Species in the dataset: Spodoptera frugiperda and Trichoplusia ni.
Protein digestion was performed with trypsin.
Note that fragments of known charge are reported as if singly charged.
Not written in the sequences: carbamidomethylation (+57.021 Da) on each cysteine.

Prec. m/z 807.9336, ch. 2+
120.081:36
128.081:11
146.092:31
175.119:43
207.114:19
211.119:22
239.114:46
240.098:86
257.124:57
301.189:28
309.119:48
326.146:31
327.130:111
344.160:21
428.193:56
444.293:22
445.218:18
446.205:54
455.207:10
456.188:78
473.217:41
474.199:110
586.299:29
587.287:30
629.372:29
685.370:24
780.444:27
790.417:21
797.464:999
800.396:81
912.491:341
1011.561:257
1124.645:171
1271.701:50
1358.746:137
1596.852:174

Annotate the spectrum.
immonium F 120.081
y1 175.119
b2-H2O 239.114
b2-NH3 240.098
b2 257.124
b3-H2O 326.146
b3-NH3 327.130
b3 344.160
y4 444.293
b4-H2O 473.217
b4-NH3 474.199
b5-H2O 586.299
b5-NH3 587.287
y6 629.372
b6-H2O 685.370
y8-NH3 780.444
y8 797.464
b7-H2O 800.396
y9 912.491
y10 1011.561
y11 1124.645
y12 1271.701
y13 1358.746

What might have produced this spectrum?
1. QQSFLVDPAGQGLVR	99%

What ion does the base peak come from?
At m/z 797.464 the ion is y8, which denotes the last 8 residues (PAGQGLVR), charge 1+.

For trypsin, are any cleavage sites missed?
The peptide contains none.

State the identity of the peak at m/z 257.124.
m/z 257.124 is due to b2, that is, the first 2 residues (QQ), charge 1+.

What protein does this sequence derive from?
Nuclear RNA export factor 1 (LOC113495664, A0A7E5VQ76, Trichoplusia ni), residues 350 to 364.